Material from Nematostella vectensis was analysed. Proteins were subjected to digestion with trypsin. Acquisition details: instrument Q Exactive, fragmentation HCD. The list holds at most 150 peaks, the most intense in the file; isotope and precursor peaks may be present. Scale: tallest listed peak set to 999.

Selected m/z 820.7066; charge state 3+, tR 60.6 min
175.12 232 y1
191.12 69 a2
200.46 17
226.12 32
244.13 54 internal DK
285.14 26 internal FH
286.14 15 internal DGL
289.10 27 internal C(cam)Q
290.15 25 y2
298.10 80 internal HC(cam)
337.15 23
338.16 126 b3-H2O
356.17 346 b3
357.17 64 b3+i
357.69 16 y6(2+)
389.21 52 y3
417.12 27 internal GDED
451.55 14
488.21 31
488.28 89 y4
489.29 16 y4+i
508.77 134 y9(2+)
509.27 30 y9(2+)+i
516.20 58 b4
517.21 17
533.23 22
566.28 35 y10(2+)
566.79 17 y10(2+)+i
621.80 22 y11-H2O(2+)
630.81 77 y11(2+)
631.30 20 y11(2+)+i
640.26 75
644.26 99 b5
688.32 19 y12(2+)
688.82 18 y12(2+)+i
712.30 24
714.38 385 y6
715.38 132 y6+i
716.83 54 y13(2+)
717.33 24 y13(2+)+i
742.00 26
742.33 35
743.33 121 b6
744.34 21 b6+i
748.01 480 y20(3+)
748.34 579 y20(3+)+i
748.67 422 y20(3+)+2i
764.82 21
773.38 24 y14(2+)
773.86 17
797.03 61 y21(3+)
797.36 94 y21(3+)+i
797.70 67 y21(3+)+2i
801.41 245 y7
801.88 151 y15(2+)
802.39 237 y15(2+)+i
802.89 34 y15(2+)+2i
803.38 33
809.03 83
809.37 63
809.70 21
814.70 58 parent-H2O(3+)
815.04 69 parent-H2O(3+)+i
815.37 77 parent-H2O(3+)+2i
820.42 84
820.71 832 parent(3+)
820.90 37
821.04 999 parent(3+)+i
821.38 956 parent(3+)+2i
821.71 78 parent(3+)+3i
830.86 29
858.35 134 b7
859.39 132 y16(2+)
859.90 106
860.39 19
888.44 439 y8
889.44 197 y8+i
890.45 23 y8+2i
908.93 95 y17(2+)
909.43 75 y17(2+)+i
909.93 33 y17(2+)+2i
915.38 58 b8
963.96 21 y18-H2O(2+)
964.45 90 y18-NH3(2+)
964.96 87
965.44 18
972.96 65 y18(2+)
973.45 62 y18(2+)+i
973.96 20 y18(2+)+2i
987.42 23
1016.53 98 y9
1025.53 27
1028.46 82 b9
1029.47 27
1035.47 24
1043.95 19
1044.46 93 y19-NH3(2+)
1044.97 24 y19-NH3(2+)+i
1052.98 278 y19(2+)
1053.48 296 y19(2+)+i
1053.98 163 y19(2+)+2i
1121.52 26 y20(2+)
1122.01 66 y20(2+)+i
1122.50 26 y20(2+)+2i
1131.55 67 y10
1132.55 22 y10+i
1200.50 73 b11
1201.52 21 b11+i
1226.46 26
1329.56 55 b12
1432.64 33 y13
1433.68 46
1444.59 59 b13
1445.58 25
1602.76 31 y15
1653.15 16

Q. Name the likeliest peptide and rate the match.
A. AFHC(cam)QVDGLGDEDKSSPEVVDR (high, 99%)